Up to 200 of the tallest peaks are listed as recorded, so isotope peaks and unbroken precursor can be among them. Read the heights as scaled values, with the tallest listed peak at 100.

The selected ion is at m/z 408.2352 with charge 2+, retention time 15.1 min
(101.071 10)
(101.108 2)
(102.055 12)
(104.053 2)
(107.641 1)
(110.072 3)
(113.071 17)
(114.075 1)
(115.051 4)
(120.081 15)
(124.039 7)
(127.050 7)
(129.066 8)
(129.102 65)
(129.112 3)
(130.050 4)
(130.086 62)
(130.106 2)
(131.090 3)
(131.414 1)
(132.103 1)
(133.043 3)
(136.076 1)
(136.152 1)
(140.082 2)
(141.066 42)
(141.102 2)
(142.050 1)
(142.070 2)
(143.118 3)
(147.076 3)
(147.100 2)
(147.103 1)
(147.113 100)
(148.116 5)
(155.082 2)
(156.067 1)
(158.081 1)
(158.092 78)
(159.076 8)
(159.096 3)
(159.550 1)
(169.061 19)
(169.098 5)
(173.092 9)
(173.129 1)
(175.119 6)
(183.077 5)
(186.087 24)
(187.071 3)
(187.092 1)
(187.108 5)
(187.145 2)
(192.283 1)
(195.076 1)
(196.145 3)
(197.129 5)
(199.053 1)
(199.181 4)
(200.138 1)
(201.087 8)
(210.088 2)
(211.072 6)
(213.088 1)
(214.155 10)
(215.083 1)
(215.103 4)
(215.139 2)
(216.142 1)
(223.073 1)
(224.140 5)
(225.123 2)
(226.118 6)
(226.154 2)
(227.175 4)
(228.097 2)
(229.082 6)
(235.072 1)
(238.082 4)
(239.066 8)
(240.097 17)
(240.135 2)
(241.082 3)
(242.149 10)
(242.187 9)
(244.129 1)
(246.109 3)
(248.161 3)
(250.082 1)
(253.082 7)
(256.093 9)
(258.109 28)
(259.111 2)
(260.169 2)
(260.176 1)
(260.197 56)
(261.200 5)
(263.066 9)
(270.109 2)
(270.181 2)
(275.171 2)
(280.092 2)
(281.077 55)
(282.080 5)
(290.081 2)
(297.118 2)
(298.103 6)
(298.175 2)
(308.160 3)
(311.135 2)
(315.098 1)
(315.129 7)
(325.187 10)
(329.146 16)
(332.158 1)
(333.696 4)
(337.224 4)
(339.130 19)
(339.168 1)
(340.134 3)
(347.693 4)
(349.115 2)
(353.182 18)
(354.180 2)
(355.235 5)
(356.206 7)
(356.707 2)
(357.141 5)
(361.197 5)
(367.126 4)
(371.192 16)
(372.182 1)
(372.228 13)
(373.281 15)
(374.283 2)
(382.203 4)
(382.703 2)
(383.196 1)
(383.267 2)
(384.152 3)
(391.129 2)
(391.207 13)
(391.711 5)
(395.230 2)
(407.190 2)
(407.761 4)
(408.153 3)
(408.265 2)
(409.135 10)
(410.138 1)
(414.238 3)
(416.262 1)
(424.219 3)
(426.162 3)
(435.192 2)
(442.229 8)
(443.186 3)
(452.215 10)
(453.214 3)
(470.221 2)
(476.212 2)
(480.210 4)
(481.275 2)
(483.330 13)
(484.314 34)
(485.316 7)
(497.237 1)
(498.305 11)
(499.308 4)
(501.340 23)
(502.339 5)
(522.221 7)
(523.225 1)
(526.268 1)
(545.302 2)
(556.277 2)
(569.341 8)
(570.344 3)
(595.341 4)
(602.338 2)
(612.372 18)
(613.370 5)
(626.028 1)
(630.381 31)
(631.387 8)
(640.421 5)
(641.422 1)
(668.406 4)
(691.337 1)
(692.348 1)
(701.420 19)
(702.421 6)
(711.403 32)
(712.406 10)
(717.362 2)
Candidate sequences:
- NAEQILK - confident, 99%
Theoretical neutral mass: 814.4549 Da
Bond coverage: 6 of 6
Protein's organism: Salmo salar
Order not shown by the fragments: none
Assigned peaks: 147.113: y1 +K; 260.197: y2 +L; 373.281: y3 +I; 501.340: y4 +Q; 630.381: y5 +E; 701.420: y6 +A; 186.087: b2 +NA; 315.129: b3 +E; 443.186: b4 +Q; 556.277: b5 +I; 129.102: y1-H2O; 130.086: y1-NH3; 242.187: y2-H2O; 483.330: y4-H2O; 484.314: y4-NH3; 612.372: y5-H2O; 169.061: b2-NH3; 297.118: b3-H2O; 298.103: b3-NH3; 426.162: b4-NH3; 158.092: a2; 173.092: int(AE-CO); 183.077: int(AE-H2O); 199.181: int(IL-CO); 201.087: int(AE); 214.155: int(QI-CO); 227.175: int(IL); 240.097: int(EQ-H2O); 242.149: int(QI); 258.109: int(EQ); 311.135: int(AEQ-H2O); 329.146: int(AEQ); 353.182: int(EQI-H2O); 355.235: int(QIL); 371.192: int(EQI); 442.229: int(AEQI); 101.071: immonium Q; 101.108: immonium K; 102.055: immonium E; 131.090: y1-NH3 iso1; 148.116: y1 iso1; 159.096: a2 iso1; 187.092: b2 iso1; 259.111: int(EQ) iso1; 261.200: y2 iso1; 374.283: y3 iso1; 485.316: y4-NH3 iso1; 502.339: y4 iso1; 613.370: y5-H2O iso1; 631.387: y5 iso1; 702.421: y6 iso1

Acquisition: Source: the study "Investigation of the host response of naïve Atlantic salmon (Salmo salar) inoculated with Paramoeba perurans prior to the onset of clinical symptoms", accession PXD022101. Origin (species): Salmo salar. Digested with trypsin. MS/MS on Q Exactive, fragmentation by HCD.